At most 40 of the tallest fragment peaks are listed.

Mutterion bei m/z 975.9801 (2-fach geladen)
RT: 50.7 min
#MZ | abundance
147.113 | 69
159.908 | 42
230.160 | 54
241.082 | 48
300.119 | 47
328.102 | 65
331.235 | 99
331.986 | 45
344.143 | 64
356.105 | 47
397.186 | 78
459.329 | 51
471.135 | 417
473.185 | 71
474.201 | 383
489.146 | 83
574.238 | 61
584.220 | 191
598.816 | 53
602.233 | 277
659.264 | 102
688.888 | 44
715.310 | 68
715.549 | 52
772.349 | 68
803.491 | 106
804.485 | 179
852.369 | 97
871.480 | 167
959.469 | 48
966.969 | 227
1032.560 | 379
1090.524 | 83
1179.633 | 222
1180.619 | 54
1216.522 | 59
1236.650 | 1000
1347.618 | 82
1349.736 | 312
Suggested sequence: EEDDLLGFSEEDLKAIK
Probability: 0.99
Molecular formula: C85H135N19O33 | Error: -0.7 ppm | Share of listed intensity explained: 65% | Observed mass: 1949.946 Da
Assigned peaks:
- y1, 147.113
- b2-H2O, 241.082
- y3, 331.235
- b3-H2O, 356.105
- y4, 459.329
- b4-H2O, 471.135
- b4, 489.146
- a5, 574.238
- b5-H2O, 584.220
- b5, 602.233
- b6, 715.310
- b7, 772.349
- p-H2O 2+, 966.969
- y9, 1032.560
- y10, 1179.633
- y11, 1236.650
- y12, 1349.736

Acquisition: The sample: organism: Tityus metuendus; material: crude soluble venom; extract: multi-enzymatic limited digestion (trypsin, Glu-C, chymotrypsin); method: nanoLC-MS/MS, Q Exactive Plus, positive mode, DDA Top12. The experiment used HCD for fragmentation.